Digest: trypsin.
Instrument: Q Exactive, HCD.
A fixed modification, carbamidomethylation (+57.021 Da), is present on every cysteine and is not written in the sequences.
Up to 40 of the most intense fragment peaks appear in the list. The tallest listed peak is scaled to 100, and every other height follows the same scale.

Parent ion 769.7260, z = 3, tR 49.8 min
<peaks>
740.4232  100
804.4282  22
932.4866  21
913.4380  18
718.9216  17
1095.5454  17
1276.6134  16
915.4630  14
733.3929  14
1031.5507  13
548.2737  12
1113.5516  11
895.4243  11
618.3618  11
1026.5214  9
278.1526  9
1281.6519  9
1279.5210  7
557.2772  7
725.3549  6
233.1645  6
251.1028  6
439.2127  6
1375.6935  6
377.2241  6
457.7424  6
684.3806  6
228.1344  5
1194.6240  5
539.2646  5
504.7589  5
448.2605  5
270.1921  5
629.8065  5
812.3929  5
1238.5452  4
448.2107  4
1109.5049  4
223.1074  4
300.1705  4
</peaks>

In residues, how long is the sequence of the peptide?
21 amino acid residues.

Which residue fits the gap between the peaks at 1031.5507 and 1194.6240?
A residue mass of 163.0633, that of tyrosine (Y), matches the observed gap of 163.0733.

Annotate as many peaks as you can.
278.15 is y2 +MK | 377.22 is y3 +V | 448.26 is y4 +A | 618.36 is y6 +GL | 733.39 is y7 +D | 804.43 is y8 +A | 932.49 is y9 +Q | 1031.55 is y10 +V | 1194.62 is y11 +Y | 1281.65 is y12 +S | 270.19 is b2 +RL | 725.35 is b6 | 812.39 is b7 +S | 913.44 is b8 +T | 1026.52 is b9 +I | 1113.55 is b10 +S | 557.28 is b10 2+ | 1276.61 is b11 +Y | 1375.69 is b12 +V | 915.46 is y9-NH3 | 457.74 is y9-H2O 2+ | 895.42 is b8-H2O | 448.21 is b8-H2O 2+ | 504.76 is b9-H2O 2+ | 1095.55 is b10-H2O | 548.27 is b10-H2O 2+ | 629.81 is b11-H2O 2+ | 223.11 is SY-CO internal | 228.13 is VQ internal | 251.10 is SY internal

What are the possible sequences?
RLPENDSTISYVQADGLAVMK
Posterior probability: 99%
Next best: none

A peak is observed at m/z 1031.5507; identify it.
What appears at m/z 1031.5507 is y10, namely the last 10 residues (VQADGLAVMK), charge 1+.

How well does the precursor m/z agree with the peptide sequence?
Calc. m/z 769.7265, error -0.6 ppm.

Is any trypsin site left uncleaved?
1: after R1.

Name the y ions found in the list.
y2, y3, y4, y6, y7, y8, y9, y10, y11 and y12.